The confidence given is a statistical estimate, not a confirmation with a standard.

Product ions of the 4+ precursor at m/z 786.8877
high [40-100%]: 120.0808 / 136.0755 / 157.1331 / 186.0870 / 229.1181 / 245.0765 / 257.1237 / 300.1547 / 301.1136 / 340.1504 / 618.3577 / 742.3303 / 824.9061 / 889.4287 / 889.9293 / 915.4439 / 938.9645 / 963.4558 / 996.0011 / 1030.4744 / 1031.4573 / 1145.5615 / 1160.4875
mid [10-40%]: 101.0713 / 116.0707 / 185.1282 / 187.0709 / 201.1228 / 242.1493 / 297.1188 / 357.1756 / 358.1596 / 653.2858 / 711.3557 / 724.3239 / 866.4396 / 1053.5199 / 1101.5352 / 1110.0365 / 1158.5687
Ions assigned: 618.36 -> y5, 915.44 -> y7, 1030.47 -> y8, 1158.57 -> y9, 824.91 -> y13(2+), 889.43 -> y14(2+), 938.96 -> y15(2+), 1110.04 -> y18(2+), 1145.56 -> y19(2+), 245.08 -> b2, 358.16 -> b3, 742.33 -> b7, 1101.54 -> y18-NH3(2+), 340.15 -> b3-H2O, 653.29 -> b6-H2O, 724.32 -> b7-H2O, 157.13 -> AI-CO internal, 185.13 -> AI internal, 186.09 -> QG internal, 201.12 -> DL-CO internal, 229.12 -> DL internal, 242.15 -> LQ internal, 257.12 -> GQA internal, 301.11 -> AND internal, 357.18 -> DLQ internal, 101.07 -> Q immonium, 120.08 -> F immonium, 136.08 -> Y immonium, 889.93 -> y14(2+) iso1
Shortlist:
1) EDLQGQAIANDIVELDYVKN[+0.9840]HC[+57.0215]PVFQK (prob. 0.90)
Modifications: deamidation on N20 and carbamidomethylation on C22
Calculated monoisotopic mass: 3143.5234 Da
Matched intensity: 77%
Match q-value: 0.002
From protein: Uncharacterized protein LOC116290932 (LOC116290932, A0A6P8HBW4)
Protein positions: 222-248
Neutral mass: 3143.522 Da

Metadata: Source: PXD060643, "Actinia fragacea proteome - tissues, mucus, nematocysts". The biological material was derived from Actinia fragacea. Experimental condition: extract: SDT buffer protein extract, trypsin digest. Protein digestion was performed with trypsin. Instrument used: Q Exactive HF.